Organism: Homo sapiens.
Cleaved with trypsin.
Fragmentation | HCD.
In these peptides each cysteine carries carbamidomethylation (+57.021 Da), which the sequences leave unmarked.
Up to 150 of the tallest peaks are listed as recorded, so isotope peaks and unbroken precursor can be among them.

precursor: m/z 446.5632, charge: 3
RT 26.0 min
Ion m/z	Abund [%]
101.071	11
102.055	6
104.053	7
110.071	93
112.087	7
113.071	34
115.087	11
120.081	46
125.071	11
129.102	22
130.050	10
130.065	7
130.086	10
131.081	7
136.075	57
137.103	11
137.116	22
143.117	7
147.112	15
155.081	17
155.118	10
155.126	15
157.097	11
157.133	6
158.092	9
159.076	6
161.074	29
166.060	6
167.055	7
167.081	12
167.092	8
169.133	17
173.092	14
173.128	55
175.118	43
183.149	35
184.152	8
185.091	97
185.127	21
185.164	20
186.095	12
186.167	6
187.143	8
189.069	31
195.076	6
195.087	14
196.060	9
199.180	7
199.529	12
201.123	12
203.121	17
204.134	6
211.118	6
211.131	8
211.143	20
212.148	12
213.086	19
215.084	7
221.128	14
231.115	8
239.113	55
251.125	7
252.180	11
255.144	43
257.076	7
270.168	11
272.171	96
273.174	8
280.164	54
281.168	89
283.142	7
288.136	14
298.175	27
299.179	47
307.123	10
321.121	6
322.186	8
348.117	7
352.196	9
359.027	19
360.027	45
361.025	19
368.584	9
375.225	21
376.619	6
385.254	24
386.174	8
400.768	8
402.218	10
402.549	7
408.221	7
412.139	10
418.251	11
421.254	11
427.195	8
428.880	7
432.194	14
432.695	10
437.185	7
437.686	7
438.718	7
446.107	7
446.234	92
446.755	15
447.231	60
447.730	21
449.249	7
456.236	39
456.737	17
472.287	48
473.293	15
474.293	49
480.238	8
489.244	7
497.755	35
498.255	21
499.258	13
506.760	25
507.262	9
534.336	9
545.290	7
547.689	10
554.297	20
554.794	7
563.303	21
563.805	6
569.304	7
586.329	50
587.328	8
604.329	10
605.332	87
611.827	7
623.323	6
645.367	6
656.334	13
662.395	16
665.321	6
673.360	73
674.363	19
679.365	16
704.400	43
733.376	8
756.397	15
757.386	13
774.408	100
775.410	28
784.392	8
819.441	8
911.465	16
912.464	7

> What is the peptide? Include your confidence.
DPLTHTSNSLPR
Estimated probability: 99%

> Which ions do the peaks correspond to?
  110.071 imm(H)
  112.087 imm(R-NH3)
  158.092 y1-NH3+
  175.118 y1+
  185.091 a2+
  186.095 a2+ isotope
  195.076 b2-H2O+
  213.086 b2+
  255.144 y2-NH3+
  272.171 y2+
  273.174 y2+ isotope
  298.175 a3+
  352.196 internal-LTH
  385.254 y3+
  408.221 y11+++
  427.195 internal-THTS
  449.249 internal-PLTH
  456.236 y8++
  456.737 y8++ isotope
  472.287 y4+
  473.293 y4+ isotope
  497.755 y9-H2O++
  498.255 y9-H2O++ isotope
  506.760 y9++
  507.262 y9++ isotope
  554.297 y10-H2O++
  554.794 y10-H2O++ isotope
  563.303 y10++
  563.805 y10++ isotope
  569.304 y5-NH3+
  586.329 y5+
  587.328 y5+ isotope
  611.827 y11++
  656.334 y6-NH3+
  665.321 b6+
  673.360 y6+
  674.363 y6+ isotope
  756.397 y7-H2O+
  757.386 y7-NH3+
  774.408 y7+
  775.410 y7+ isotope
  911.465 y8+
  912.464 y8+ isotope